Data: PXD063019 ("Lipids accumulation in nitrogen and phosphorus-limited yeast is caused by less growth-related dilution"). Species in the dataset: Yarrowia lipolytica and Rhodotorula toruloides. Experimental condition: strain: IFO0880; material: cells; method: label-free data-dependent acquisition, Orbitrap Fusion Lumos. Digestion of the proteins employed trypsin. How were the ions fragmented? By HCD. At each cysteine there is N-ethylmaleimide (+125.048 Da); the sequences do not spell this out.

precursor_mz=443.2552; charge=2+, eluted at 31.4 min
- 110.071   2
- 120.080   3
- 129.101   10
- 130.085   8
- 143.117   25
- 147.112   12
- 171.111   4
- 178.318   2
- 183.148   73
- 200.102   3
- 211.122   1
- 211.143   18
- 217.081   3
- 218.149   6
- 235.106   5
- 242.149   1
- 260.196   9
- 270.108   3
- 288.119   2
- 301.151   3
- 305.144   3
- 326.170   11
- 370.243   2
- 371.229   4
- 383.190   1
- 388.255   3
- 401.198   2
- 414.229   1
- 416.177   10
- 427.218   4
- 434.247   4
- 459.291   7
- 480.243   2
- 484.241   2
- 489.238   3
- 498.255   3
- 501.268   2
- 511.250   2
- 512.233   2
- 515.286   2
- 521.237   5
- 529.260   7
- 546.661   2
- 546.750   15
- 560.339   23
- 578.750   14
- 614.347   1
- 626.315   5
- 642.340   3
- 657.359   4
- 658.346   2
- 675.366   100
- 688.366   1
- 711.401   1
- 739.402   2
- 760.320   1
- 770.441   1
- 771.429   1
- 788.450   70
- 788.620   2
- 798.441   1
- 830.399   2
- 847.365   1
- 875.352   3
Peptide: PLDTAQLK
Chance of being right: 99%
Modifications: none
Molecular formula: C39H68N10O13
Calculated monoisotopic mass: 884.4967 Da
Intensity explained: 76%
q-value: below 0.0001
Measured neutral mass: 884.496 Da
Order not shown by the fragments: none
Fragment matches:
- 110.071   2 unknown
- 120.080   3 unknown
- 129.101   10 y1-H2O
- 130.085   8 y1-NH3
- 143.117   25 unknown
- 147.112   12 y1
- 171.111   4 unknown
- 178.318   2 unknown
- 183.148   73 a2
- 200.102   3 internal AQ
- 211.122   1 unknown
- 211.143   18 b2
- 217.081   3 internal DT
- 218.149   6 unknown
- 235.106   5 unknown
- 242.149   1 internal QL
- 260.196   9 y2
- 270.108   3 internal DTA-H2O
- 288.119   2 internal DTA
- 301.151   3 internal TAQ
- 305.144   3 unknown
- 326.170   11 b3
- 370.243   2 y3-H2O
- 371.229   4 y3-NH3
- 383.190   1 unknown
- 388.255   3 y3
- 401.198   2 unknown
- 414.229   1 unknown
- 416.177   10 internal DTAQ
- 427.218   4 b4
- 434.247   4 precursor-H2O++
- 459.291   7 y4
- 480.243   2 b5-H2O
- 484.241   2 unknown
- 489.238   3 unknown
- 498.255   3 b5
- 501.268   2 unknown
- 511.250   2 unknown
- 512.233   2 unknown
- 515.286   2 unknown
- 521.237   5 unknown
- 529.260   7 unknown
- 546.661   2 unknown
- 546.750   15 unknown
- 560.339   23 y5
- 578.750   14 unknown
- 614.347   1 unknown
- 626.315   5 b6
- 642.340   3 unknown
- 657.359   4 y6-H2O
- 658.346   2 y6-NH3
- 675.366   100 y6
- 688.366   1 unknown
- 711.401   1 a7
- 739.402   2 b7
- 760.320   1 unknown
- 770.441   1 y7-H2O
- 771.429   1 y7-NH3
- 788.450   70 y7
- 788.620   2 unknown
- 798.441   1 unknown
- 830.399   2 unknown
- 847.365   1 unknown
- 875.352   3 unknown